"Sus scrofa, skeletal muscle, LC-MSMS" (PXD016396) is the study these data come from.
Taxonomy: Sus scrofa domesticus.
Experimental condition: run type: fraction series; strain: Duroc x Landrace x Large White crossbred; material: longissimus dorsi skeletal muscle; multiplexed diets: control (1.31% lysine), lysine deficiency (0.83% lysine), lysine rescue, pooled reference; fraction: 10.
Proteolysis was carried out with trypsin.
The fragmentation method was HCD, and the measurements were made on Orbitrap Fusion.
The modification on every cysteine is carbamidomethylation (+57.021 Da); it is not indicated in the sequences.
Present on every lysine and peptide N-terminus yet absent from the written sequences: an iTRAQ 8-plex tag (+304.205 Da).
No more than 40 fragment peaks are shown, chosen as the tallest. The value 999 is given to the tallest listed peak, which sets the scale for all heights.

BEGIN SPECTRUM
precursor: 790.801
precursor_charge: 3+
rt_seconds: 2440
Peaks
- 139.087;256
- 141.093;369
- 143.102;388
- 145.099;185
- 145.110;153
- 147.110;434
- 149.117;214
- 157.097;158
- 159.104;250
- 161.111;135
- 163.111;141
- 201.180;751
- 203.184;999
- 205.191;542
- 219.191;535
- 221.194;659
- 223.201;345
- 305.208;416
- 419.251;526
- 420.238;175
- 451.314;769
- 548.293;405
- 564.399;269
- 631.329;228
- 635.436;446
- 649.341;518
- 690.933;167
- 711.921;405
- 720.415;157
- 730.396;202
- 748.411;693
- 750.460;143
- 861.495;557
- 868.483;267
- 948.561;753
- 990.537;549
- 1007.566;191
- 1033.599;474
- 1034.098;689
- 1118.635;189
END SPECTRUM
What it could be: {"NETVIEKPTDALK": "near certain, 99%"}
Theoretical neutral mass: 2369.3934 Da; Share of listed intensity explained: 45%; Order not fixed by the main ion series: P8-T9
Marked peaks: y1 at 451.314, y6 at 948.561, b4 at 748.411, b5 at 861.495, b6 at 990.537, b1 at 419.251, b3 at 649.341, y3 at 635.436, b2 at 548.293, b7^2+ at 711.921, y2 at 564.399, b10^2+ at 868.483, b3-H2O at 631.329, b4-H2O at 730.396, y7^2+ at 690.933, a4 at 720.415, y4 at 750.460